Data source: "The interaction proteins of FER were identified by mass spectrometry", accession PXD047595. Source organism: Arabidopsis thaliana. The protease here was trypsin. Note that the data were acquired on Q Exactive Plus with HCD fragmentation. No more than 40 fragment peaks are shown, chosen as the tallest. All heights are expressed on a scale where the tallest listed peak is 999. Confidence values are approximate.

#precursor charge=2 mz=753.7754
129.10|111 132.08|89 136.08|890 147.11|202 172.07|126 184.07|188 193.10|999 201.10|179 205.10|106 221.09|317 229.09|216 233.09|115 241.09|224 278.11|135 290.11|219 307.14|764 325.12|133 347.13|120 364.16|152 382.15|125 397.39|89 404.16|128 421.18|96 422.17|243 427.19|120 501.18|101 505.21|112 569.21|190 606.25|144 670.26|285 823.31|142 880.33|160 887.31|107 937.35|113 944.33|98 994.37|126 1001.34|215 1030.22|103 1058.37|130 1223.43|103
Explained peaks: 147.11 (y1) | 307.14 (y2) | 422.17 (y3) | 569.21 (y4) | 670.26 (y5) | 887.31 (y7) | 944.33 (y8) | 1001.34 (y9) | 501.18 (y9++) | 1058.37 (y10) | 221.09 (b2) | 278.11 (b3) | 129.10 (y1-H2O) | 290.11 (y2-NH3) | 404.16 (y3-H2O) | 505.21 (y4-CH4SO) | 606.25 (y5-CH4SO) | 823.31 (y7-CH4SO) | 880.33 (y8-CH4SO) | 937.35 (y9-CH4SO) | 994.37 (y10-CH4SO) | 193.10 (a2) | 172.07 (internal GGG) | 229.09 (internal GGGG) | 136.08 (Imm-Y)
ID: GYGGGGGGGGC[Carbamidomethyl]TM[Oxidation]DC[Carbamidomethyl]K (confidence 99%)
PTMs: carbamidomethylation on C11, oxidation on M13 and carbamidomethylation on C15
Intensity explained: 76%
Cleavages seen: 11 of 15
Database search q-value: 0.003
Precursor neutral mass: 1505.536 Da
Order not shown by the fragments: G1-Y2, G10-C11